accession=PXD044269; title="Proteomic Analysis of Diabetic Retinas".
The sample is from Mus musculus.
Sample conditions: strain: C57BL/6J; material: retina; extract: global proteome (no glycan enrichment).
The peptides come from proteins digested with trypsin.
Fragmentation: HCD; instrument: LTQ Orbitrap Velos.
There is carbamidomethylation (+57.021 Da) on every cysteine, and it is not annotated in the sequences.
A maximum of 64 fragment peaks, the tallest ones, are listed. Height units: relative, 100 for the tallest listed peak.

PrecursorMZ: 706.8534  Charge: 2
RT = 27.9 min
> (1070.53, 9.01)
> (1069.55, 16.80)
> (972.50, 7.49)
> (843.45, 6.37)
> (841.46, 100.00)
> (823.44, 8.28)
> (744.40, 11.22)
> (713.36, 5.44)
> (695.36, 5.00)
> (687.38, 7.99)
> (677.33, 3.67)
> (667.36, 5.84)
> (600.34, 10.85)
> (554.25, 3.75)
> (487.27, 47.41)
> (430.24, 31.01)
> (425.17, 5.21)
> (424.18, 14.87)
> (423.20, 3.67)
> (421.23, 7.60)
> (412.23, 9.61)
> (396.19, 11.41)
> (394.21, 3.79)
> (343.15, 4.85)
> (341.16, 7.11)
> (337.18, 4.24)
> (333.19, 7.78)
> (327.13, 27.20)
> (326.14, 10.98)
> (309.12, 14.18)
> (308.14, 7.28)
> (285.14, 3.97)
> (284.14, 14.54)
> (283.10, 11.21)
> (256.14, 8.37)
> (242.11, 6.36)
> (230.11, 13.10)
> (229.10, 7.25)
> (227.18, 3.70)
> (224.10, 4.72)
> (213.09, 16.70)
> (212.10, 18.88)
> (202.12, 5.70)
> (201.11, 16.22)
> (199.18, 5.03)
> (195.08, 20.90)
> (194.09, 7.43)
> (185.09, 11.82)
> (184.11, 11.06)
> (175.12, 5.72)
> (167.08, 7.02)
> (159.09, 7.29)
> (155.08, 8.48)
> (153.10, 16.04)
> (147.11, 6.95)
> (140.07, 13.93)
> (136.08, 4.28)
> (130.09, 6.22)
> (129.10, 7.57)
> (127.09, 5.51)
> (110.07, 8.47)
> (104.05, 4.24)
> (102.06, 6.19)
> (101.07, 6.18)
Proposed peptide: QTNPMPGSLGPWK (confidence 99%)
Molecular formula: C63H97N17O18S
Error: +0.3 ppm
Explained intensity: 61%
Bond coverage: 11 of 12
Neutral mass: 1411.692 Da
Peptide ends: one end was not made by the enzyme
Order taken from the database: Q1-T2
Fragment ions:
ion	m/z
y1	147.11
y2	333.19
y3	430.24
y4	487.27
y5	600.34
y6	687.38
y7	744.40
y8	841.46
y8++	421.23
y9	972.50
y10	1069.55
b2	230.11
y1-H2O	129.10
y1-NH3	130.09
y8-H2O	823.44
y8-H2O++	412.23
b2-H2O	212.10
b2-NH3	213.09
b3-NH3	327.13
b4-H2O	423.20
b4-NH3	424.18
a1	101.07
a2	202.12
internal PG-CO	127.09
internal PG	155.08
internal PGS-H2O	224.10
internal PGS	242.11
internal GPW	341.16
imm(M)	104.05
imm(W)	159.09